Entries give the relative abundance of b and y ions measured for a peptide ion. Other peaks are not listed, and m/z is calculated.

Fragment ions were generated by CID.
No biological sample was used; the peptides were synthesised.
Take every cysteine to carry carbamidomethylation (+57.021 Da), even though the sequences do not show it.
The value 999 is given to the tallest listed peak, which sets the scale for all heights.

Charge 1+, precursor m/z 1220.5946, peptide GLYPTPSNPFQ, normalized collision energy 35
	MZ = 391.1976; int = 40; annotation = y3
	MZ = 505.2405; int = 20; annotation = y4
	MZ = 629.3293; int = 10; annotation = b6
	MZ = 689.3253; int = 480; annotation = y6
	MZ = 716.3614; int = 30; annotation = b7
	MZ = 790.3730; int = 20; annotation = y7
	MZ = 830.4043; int = 180; annotation = b8
	MZ = 887.4258; int = 999; annotation = y8
	MZ = 927.4570; int = 40; annotation = b9
	MZ = 1050.4891; int = 569; annotation = y9
	MZ = 1074.5255; int = 240; annotation = b10

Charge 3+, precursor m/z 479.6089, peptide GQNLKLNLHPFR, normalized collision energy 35
	MZ = 175.1190; int = 40; annotation = y1
	MZ = 186.0873; int = 140; annotation = b2
	MZ = 210.1237; int = 20; annotation = y3(2+)
	MZ = 278.6532; int = 100; annotation = y4(2+)
	MZ = 300.1302; int = 80; annotation = b3
	MZ = 322.1874; int = 30; annotation = y2
	MZ = 335.1952; int = 50; annotation = y5(2+)
	MZ = 384.7218; int = 100; annotation = b7(2+)
	MZ = 392.2166; int = 40; annotation = y6(2+)
	MZ = 413.2143; int = 80; annotation = b4
	MZ = 419.2401; int = 999; annotation = y3
	MZ = 441.2638; int = 20; annotation = b8(2+)
	MZ = 448.7587; int = 170; annotation = y7(2+)
	MZ = 509.7932; int = 589; annotation = b9(2+)
	MZ = 512.8062; int = 310; annotation = y8(2+)
	MZ = 556.2991; int = 150; annotation = y4
	MZ = 558.3196; int = 20; annotation = b10(2+)
	MZ = 569.3482; int = 250; annotation = y9(2+)
	MZ = 626.3697; int = 959; annotation = y10(2+)
	MZ = 631.8538; int = 30; annotation = b11(2+)
	MZ = 654.3933; int = 80; annotation = b6
	MZ = 669.3831; int = 30; annotation = y5
	MZ = 690.3989; int = 20; annotation = y11(2+)
	MZ = 768.4363; int = 40; annotation = b7
	MZ = 783.4260; int = 20; annotation = y6
	MZ = 881.5203; int = 140; annotation = b8
	MZ = 896.5101; int = 30; annotation = y7

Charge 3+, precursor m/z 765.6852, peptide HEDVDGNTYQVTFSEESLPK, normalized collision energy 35
	MZ = 244.1656; int = 175; annotation = y2
	MZ = 357.2496; int = 158; annotation = y3
	MZ = 434.6752; int = 35; annotation = b8(2+)
	MZ = 444.2816; int = 88; annotation = y4
	MZ = 468.7373; int = 35; annotation = y8(2+)
	MZ = 481.2041; int = 18; annotation = b4
	MZ = 516.2068; int = 70; annotation = b9(2+)
	MZ = 519.2611; int = 53; annotation = y9(2+)
	MZ = 568.7953; int = 53; annotation = y10(2+)
	MZ = 573.3243; int = 105; annotation = y5
	MZ = 580.2361; int = 105; annotation = b10(2+)
	MZ = 596.2311; int = 35; annotation = b5
	MZ = 629.7704; int = 333; annotation = b11(2+)
	MZ = 632.8246; int = 53; annotation = y11(2+)
	MZ = 653.2526; int = 35; annotation = b6
	MZ = 680.2942; int = 315; annotation = b12(2+)
	MZ = 702.3668; int = 158; annotation = y6
	MZ = 714.3563; int = 70; annotation = y12(2+)
	MZ = 753.8284; int = 245; annotation = b13(2+)
	MZ = 789.3989; int = 386; annotation = y7
	MZ = 797.3444; int = 123; annotation = b14(2+)
	MZ = 821.9016; int = 18; annotation = y14(2+)
	MZ = 850.4123; int = 70; annotation = y15(2+)
	MZ = 861.8657; int = 35; annotation = b15(2+)
	MZ = 868.3431; int = 123; annotation = b8
	MZ = 926.3870; int = 210; annotation = b16(2+)
	MZ = 936.4673; int = 280; annotation = y8
	MZ = 957.4600; int = 18; annotation = y17(2+)
	MZ = 969.9030; int = 491; annotation = b17(2+)
	MZ = 1014.9734; int = 53; annotation = y18(2+)
	MZ = 1026.4451; int = 999; annotation = b18(2+)
	MZ = 1031.4065; int = 123; annotation = b9
	MZ = 1037.5150; int = 333; annotation = y9
	MZ = 1074.9714; int = 123; annotation = b19(2+)
	MZ = 1136.5834; int = 123; annotation = y10
	MZ = 1159.4651; int = 88; annotation = b10
	MZ = 1258.5334; int = 70; annotation = b11
	MZ = 1264.6420; int = 70; annotation = y11
	MZ = 1359.5812; int = 35; annotation = b12

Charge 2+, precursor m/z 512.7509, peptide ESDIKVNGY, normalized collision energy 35
	MZ = 182.0812; int = 154; annotation = y1
	MZ = 239.1026; int = 269; annotation = y2
	MZ = 353.1456; int = 192; annotation = y3
	MZ = 404.7136; int = 115; annotation = y7(2+)
	MZ = 422.2140; int = 307; annotation = b8(2+)
	MZ = 445.1929; int = 38; annotation = b4
	MZ = 452.2140; int = 115; annotation = y4
	MZ = 580.3090; int = 999; annotation = y5
	MZ = 693.3930; int = 77; annotation = y6
	MZ = 808.4199; int = 154; annotation = y7
	MZ = 843.4207; int = 77; annotation = b8

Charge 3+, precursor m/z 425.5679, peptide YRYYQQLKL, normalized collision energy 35
	MZ = 132.1019; int = 60; annotation = y1
	MZ = 242.1212; int = 90; annotation = b3(2+)
	MZ = 251.1734; int = 40; annotation = y4(2+)
	MZ = 260.1969; int = 100; annotation = y2
	MZ = 315.2027; int = 60; annotation = y5(2+)
	MZ = 320.1717; int = 70; annotation = b2
	MZ = 323.6528; int = 70; annotation = b4(2+)
	MZ = 373.2809; int = 629; annotation = y3
	MZ = 387.6821; int = 999; annotation = b5(2+)
	MZ = 396.7343; int = 130; annotation = y6(2+)
	MZ = 451.7114; int = 250; annotation = b6(2+)
	MZ = 478.2660; int = 30; annotation = y7(2+)
	MZ = 483.2350; int = 240; annotation = b3
	MZ = 501.3395; int = 669; annotation = y4
	MZ = 508.2534; int = 140; annotation = b7(2+)
	MZ = 556.3166; int = 30; annotation = y8(2+)
	MZ = 572.3009; int = 160; annotation = b8(2+)
	MZ = 629.3981; int = 90; annotation = y5
	MZ = 646.2984; int = 170; annotation = b4
	MZ = 774.3569; int = 60; annotation = b5
	MZ = 902.4155; int = 30; annotation = b6
	MZ = 1015.4996; int = 100; annotation = b7

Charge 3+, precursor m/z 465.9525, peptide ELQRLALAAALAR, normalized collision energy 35
	MZ = 175.1190; int = 50; annotation = y1
	MZ = 215.6423; int = 20; annotation = y4(2+)
	MZ = 243.1339; int = 20; annotation = b2
	MZ = 246.1561; int = 340; annotation = y2
	MZ = 251.1608; int = 60; annotation = y5(2+)
	MZ = 286.6794; int = 120; annotation = y6(2+)
	MZ = 320.6925; int = 30; annotation = b5(2+)
	MZ = 343.2214; int = 240; annotation = y7(2+)
	MZ = 356.2110; int = 210; annotation = b6(2+)
	MZ = 359.2401; int = 579; annotation = y3
	MZ = 371.1925; int = 30; annotation = b3
	MZ = 378.7400; int = 60; annotation = y8(2+)
	MZ = 412.7531; int = 480; annotation = b7(2+)
	MZ = 430.2773; int = 999; annotation = y4
	MZ = 435.2820; int = 30; annotation = y9(2+)
	MZ = 448.2716; int = 979; annotation = b8(2+)
	MZ = 483.7902; int = 609; annotation = b9(2+)
	MZ = 501.3144; int = 929; annotation = y5
	MZ = 513.3326; int = 30; annotation = y10(2+)
	MZ = 519.3087; int = 470; annotation = b10(2+)
	MZ = 527.2936; int = 20; annotation = b4
	MZ = 572.3515; int = 519; annotation = y6
	MZ = 575.8508; int = 450; annotation = b11(2+)
	MZ = 577.3618; int = 90; annotation = y11(2+)
	MZ = 611.3693; int = 130; annotation = b12(2+)
	MZ = 633.9039; int = 20; annotation = y12(2+)
	MZ = 640.3777; int = 20; annotation = b5
	MZ = 685.4355; int = 240; annotation = y7
	MZ = 711.4148; int = 130; annotation = b6
	MZ = 824.4988; int = 70; annotation = b7
	MZ = 895.5359; int = 30; annotation = b8

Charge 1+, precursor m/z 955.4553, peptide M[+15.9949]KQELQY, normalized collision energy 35
	MZ = 310.1397; int = 20; annotation = y2
	MZ = 423.2238; int = 40; annotation = y3
	MZ = 533.2388; int = 230; annotation = b4
	MZ = 646.3229; int = 749; annotation = b5
	MZ = 680.3250; int = 50; annotation = y5
	MZ = 774.3815; int = 999; annotation = b6

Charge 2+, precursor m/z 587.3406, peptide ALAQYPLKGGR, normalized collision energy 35
	MZ = 185.1284; int = 60; annotation = b2
	MZ = 256.1656; int = 50; annotation = b3
	MZ = 289.1619; int = 100; annotation = y3
	MZ = 314.2005; int = 20; annotation = y6(2+)
	MZ = 384.2242; int = 60; annotation = b4
	MZ = 395.7321; int = 70; annotation = y7(2+)
	MZ = 417.2568; int = 60; annotation = y4
	MZ = 459.7614; int = 130; annotation = y8(2+)
	MZ = 495.2800; int = 769; annotation = y9(2+)
	MZ = 530.3409; int = 90; annotation = y5
	MZ = 547.2875; int = 130; annotation = b5
	MZ = 551.8220; int = 130; annotation = y10(2+)
	MZ = 627.3937; int = 999; annotation = y6
	MZ = 644.3402; int = 10; annotation = b6
	MZ = 757.4243; int = 20; annotation = b7
	MZ = 790.4570; int = 509; annotation = y7
	MZ = 885.5193; int = 10; annotation = b8
	MZ = 918.5156; int = 120; annotation = y8
	MZ = 989.5527; int = 140; annotation = y9
	MZ = 999.5622; int = 10; annotation = b10

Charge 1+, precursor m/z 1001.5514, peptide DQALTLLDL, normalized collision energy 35
	MZ = 315.1299; int = 116; annotation = b3
	MZ = 360.2129; int = 46; annotation = y3
	MZ = 428.2140; int = 163; annotation = b4
	MZ = 529.2617; int = 209; annotation = b5
	MZ = 574.3447; int = 139; annotation = y5
	MZ = 642.3457; int = 488; annotation = b6
	MZ = 687.4287; int = 186; annotation = y6
	MZ = 755.4298; int = 837; annotation = b7
	MZ = 758.4658; int = 999; annotation = y7
	MZ = 870.4567; int = 929; annotation = b8
	MZ = 886.5244; int = 46; annotation = y8

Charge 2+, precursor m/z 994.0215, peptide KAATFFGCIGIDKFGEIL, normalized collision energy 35
	MZ = 372.2242; int = 10; annotation = b4
	MZ = 431.2500; int = 10; annotation = y4
	MZ = 498.7522; int = 10; annotation = b9(2+)
	MZ = 519.2925; int = 40; annotation = b5
	MZ = 527.2629; int = 20; annotation = b10(2+)
	MZ = 552.8186; int = 10; annotation = y10(2+)
	MZ = 578.3184; int = 30; annotation = y5
	MZ = 632.8339; int = 30; annotation = y11(2+)
	MZ = 641.3184; int = 10; annotation = b12(2+)
	MZ = 661.3447; int = 10; annotation = y12(2+)
	MZ = 666.3610; int = 70; annotation = b6
	MZ = 705.3659; int = 40; annotation = b13(2+)
	MZ = 706.4134; int = 120; annotation = y6
	MZ = 723.3824; int = 40; annotation = b7
	MZ = 734.8788; int = 50; annotation = y13(2+)
	MZ = 778.9001; int = 80; annotation = b14(2+)
	MZ = 807.4109; int = 90; annotation = b15(2+)
	MZ = 808.4131; int = 70; annotation = y14(2+)
	MZ = 821.4404; int = 170; annotation = y7
	MZ = 858.9369; int = 60; annotation = y15(2+)
	MZ = 871.9322; int = 420; annotation = b16(2+)
	MZ = 883.4131; int = 110; annotation = b8
	MZ = 894.4554; int = 30; annotation = y16(2+)
	MZ = 928.4742; int = 999; annotation = b17(2+)
	MZ = 929.9741; int = 260; annotation = y17(2+)
	MZ = 934.5244; int = 60; annotation = y8
	MZ = 996.4971; int = 60; annotation = b9
	MZ = 1053.5186; int = 50; annotation = b10
	MZ = 1104.6299; int = 60; annotation = y10
	MZ = 1166.6027; int = 220; annotation = b11
	MZ = 1264.6606; int = 40; annotation = y11
	MZ = 1281.6296; int = 200; annotation = b12
	MZ = 1321.6820; int = 120; annotation = y12
	MZ = 1409.7246; int = 80; annotation = b13
	MZ = 1468.7505; int = 60; annotation = y13
	MZ = 1556.7930; int = 10; annotation = b14
	MZ = 1613.8145; int = 40; annotation = b15
	MZ = 1615.8188; int = 50; annotation = y14
	MZ = 1716.8666; int = 20; annotation = y15
	MZ = 1742.8571; int = 10; annotation = b16
	MZ = 1787.9037; int = 20; annotation = y16